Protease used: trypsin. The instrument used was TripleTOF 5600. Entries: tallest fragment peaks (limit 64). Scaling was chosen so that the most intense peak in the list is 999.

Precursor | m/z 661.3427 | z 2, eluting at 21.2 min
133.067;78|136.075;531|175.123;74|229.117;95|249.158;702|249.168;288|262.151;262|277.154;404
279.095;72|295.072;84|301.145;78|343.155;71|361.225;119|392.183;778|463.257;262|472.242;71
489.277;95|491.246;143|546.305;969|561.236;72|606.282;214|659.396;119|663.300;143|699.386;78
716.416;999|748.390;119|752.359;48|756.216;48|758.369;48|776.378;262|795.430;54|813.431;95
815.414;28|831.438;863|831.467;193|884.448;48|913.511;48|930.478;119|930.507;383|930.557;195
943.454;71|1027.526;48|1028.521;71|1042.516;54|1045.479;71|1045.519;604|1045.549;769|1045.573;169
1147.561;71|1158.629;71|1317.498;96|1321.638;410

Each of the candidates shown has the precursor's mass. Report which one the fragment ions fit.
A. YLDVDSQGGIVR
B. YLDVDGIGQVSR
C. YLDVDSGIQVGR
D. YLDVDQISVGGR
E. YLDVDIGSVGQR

B
Totals of matched b and y ions: 10 for A, 17 for B, 10 for C, 10 for D and 12 for E.

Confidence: 0.99
Peak assignments: 716.416 is y7, 546.305 is y5, 831.438 is y8, 392.183 is b3, 249.158 is a2, 1045.519 is y10, 136.075 is imm. Y, 277.154 is b2, 930.507 is y9, 262.151 is y2, 463.257 is a4, 776.378 is b7, 606.282 is b5, 491.246 is b4, 663.300 is b6, 659.396 is y6, 748.390 is a7, 361.225 is y3, 229.117 is internal-LD, 489.277 is y4, 813.431 is y8-H2O, 699.386 is y7-NH3, 943.454 is b9-H2O, 1147.561 is b11, 1158.629 is y11, 1042.516 is b10-H2O, 758.369 is b7-H2O, 1027.526 is y10-H2O